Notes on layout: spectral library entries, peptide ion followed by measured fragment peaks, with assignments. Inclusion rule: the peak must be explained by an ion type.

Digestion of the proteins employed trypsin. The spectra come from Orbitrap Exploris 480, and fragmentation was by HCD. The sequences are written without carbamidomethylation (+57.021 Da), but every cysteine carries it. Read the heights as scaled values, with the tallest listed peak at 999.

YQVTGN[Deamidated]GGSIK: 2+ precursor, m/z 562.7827
m/z 129.1012 (58) (y1-H2O+)
m/z 130.0854 (31) (y1-NH3+)
m/z 136.0748 (999) (imm. Y)
m/z 147.1117 (75) (y1+)
m/z 183.1117 (21) (int(VT-H2O))
m/z 200.1382 (29) (int(QV-CO))
m/z 201.1219 (27) (int(VT))
m/z 228.1332 (22) (int(QV))
m/z 260.1938 (29) (y2+)
m/z 264.1318 (42) (a2+)
m/z 275.1004 (176) (b2-NH3+)
m/z 292.1272 (743) (b2+)
m/z 367.6829 (29) (y8++)
m/z 391.1969 (64) (b3+)
m/z 404.2484 (23) (y4+)
m/z 461.2691 (174) (y5+)
m/z 472.2422 (97) (y10-H2O++)
m/z 558.2869 (16) (y6-H2O+)
m/z 576.2986 (114) (y6+)
m/z 633.3157 (264) (y7+)
m/z 716.3547 (32) (y8-H2O+)
m/z 734.3627 (612) (y8+)
m/z 815.4212 (69) (y9-H2O+)
m/z 833.4305 (803) (y9+)
m/z 944.4604 (127) (y10-NH3+)
m/z 961.4891 (24) (y10+)
Assignment confidence: near certain, 99%

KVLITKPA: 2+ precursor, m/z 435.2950
m/z 187.1063 (999) (y2+)
m/z 211.1435 (68) (b2-NH3+)
m/z 228.1693 (92) (b2+)
m/z 315.2009 (107) (y3+)
m/z 341.2533 (65) (b3+)
m/z 416.2496 (133) (y4+)
m/z 426.7792 (102) (prec-NH3++)
m/z 454.3356 (71) (b4+)
m/z 529.3312 (150) (y5+)
m/z 555.3806 (61) (b5+)
m/z 642.4173 (356) (y6+)
m/z 683.4796 (102) (b6+)
m/z 741.4870 (81) (y7+)
Assignment confidence: near certain, 99%

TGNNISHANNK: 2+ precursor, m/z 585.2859
m/z 129.1010 (437) (y1-H2O+)
m/z 130.0853 (127) (y1-NH3+)
m/z 131.0799 (88) (a2+)
m/z 147.1113 (234) (y1+)
m/z 159.0749 (263) (b2+)
m/z 225.0965 (53) (int(SH))
m/z 229.0902 (170) (int(NN))
m/z 244.1256 (60) (y2-NH3+)
m/z 261.1530 (188) (y2+)
m/z 273.1164 (171) (b3+)
m/z 296.1321 (68) (int(SHA))
m/z 359.1624 (104) (a4+)
m/z 370.1329 (162) (b4-NH3+)
m/z 375.1965 (183) (y3+)
m/z 387.1592 (331) (b4+)
m/z 446.2325 (316) (y4+)
m/z 449.2261 (95) (y8++)
m/z 472.2458 (139) (a5+)
m/z 483.2168 (96) (b5-NH3+)
m/z 497.7326 (110) (y9-NH3++)
m/z 500.2406 (140) (b5+)
m/z 506.2453 (213) (y9++)
m/z 526.2392 (98) (y10-NH3++)
m/z 534.7587 (205) (y10++)
m/z 576.2783 (193) (prec-H2O++)
m/z 576.7694 (617) (prec-NH3++)
m/z 583.2895 (288) (y5+)
m/z 652.3120 (60) (y6-H2O+)
m/z 653.2944 (196) (y6-NH3+)
m/z 670.3201 (999) (y6+)
m/z 724.3296 (72) (b7+)
m/z 783.4024 (295) (y7+)
m/z 795.3695 (77) (b8+)
m/z 880.4191 (67) (y8-NH3+)
m/z 897.4522 (229) (y8+)
m/z 909.4061 (71) (b9+)
m/z 1011.4757 (62) (y9+)
m/z 1023.4522 (97) (b10+)
Assignment confidence: near certain, 99%

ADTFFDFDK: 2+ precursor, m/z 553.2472
m/z 120.0800 (721) (imm. F)
m/z 129.1012 (174) (y1-H2O+)
m/z 130.0849 (81) (y1-NH3+)
m/z 147.1118 (280) (y1+)
m/z 159.0754 (268) (a2+)
m/z 187.0696 (354) (b2+)
m/z 262.1382 (225) (y2+)
m/z 270.1078 (181) (b3-H2O+)
m/z 288.1174 (184) (b3+)
m/z 409.2055 (337) (y3+)
m/z 508.7167 (155) (y8-H2O++)
m/z 524.2303 (208) (y4+)
m/z 671.3010 (999) (y5+)
m/z 818.3628 (424) (y6+)
m/z 919.4251 (253) (y7+)
m/z 1017.4059 (91) (y8-NH3+)
Assignment confidence: near certain, 99%